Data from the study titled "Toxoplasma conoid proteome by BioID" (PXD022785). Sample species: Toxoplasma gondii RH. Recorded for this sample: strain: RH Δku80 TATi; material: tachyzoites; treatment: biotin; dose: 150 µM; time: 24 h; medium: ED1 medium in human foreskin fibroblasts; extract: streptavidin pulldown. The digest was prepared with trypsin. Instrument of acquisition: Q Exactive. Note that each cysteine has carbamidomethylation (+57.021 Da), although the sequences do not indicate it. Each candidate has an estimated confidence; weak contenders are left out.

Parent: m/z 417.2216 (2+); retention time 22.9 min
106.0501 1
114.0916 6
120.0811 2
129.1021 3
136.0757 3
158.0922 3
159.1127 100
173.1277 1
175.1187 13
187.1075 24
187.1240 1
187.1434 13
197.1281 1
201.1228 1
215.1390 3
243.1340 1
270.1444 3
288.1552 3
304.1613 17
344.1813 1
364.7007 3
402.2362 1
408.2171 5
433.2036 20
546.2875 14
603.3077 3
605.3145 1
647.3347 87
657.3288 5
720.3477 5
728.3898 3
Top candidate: SVTLEER (prob. 0.99)
Molecular formula: C34H60N10O14; Calculated monoisotopic mass: 832.4290 Da; Matched intensity: 91%; Bond coverage: 5 of 6; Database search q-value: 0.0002; Taxon: Toxoplasma gondii
Identified fragments:
106.0501 1 ?
114.0916 6 ?
120.0811 2 ?
129.1021 3 ?
136.0757 3 ?
158.0922 3 y_1-NH3
159.1127 100 a_2
173.1277 1 int. VT-CO
175.1187 13 y_1
187.1075 24 b_2
187.1240 1 ?
187.1434 13 int. TL-CO
197.1281 1 int. TL-H2O
201.1228 1 int. VT
215.1390 3 int. TL
243.1340 1 int. LE
270.1444 3 b_3-H2O
288.1552 3 b_3
304.1613 17 y_2
344.1813 1 int. TLE
364.7007 3 y_6-H2O^2+
402.2362 1 ?
408.2171 5 precursor-H2O^2+
433.2036 20 y_3
546.2875 14 y_4
603.3077 3 ?
605.3145 1 ?
647.3347 87 y_5
657.3288 5 ?
720.3477 5 ?
728.3898 3 y_6-H2O